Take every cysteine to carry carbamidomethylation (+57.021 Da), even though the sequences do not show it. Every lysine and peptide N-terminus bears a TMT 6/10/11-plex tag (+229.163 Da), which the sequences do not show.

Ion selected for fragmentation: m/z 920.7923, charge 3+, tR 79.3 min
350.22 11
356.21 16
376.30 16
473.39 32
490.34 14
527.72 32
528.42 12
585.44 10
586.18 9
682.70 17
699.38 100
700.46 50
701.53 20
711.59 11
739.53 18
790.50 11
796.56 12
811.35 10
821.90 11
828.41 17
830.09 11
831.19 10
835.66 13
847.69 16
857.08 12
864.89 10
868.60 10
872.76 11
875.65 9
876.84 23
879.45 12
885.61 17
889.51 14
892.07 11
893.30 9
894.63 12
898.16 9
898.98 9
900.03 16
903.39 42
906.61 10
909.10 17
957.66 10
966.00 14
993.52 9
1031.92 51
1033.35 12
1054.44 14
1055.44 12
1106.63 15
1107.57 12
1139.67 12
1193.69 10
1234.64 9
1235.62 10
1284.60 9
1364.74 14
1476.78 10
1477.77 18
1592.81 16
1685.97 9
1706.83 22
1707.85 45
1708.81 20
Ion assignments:
- y_4 or y_10++, 699.38
- b_15++, 1031.92
- y_7++, 527.72
- y_2, 473.39
- b_12, 1706.83
- b_9++, 682.70
- y_1, 376.30
- b_7, 1106.63
- y_14++, 966.00
- y_7, 1054.44
- b_11++, 796.56
- b_7 M+1, 1107.57
- y_4++, 350.22
- y_8++ or y_3-NH3, 585.44
- y_6 or y_14-NH3++, 957.66
- b_10, 1476.78
- b_8, 1234.64
- y_9, 1284.60
- y_13-H2O++, 875.65
- b_6, 993.52
Best candidate: AWDIDYLQEIDDPEEPEPK
Est. probability: 0.99
Mods: only the fixed ones | Elemental formula: C119[13C]8H188N24[15N]2O42 | Theoretical neutral mass: 2759.3584 Da | Share of listed intensity explained: 38% | Backbone bonds with an ion: 11 of 18 | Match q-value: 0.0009 | Protein: WD repeat-containing protein 3 (Wdr3, Q8BHB4) | Location: 217-235 | Protein's organism: Mus musculus

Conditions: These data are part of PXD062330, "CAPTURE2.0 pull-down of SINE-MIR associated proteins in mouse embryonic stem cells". The sample was taken from Mus musculus. Recorded for this sample: strain: embryonic stem cells; material: cells; extract: CAPTURE2.0 biotin pull-down (biotinylated dCas9 with MIR-targeting sgRNAs). Cleavage enzyme: trypsin. Precursors were fragmented using CID; instrument: Orbitrap Eclipse. Fragments were measured at unit resolution, so match them within 0.5 m/z.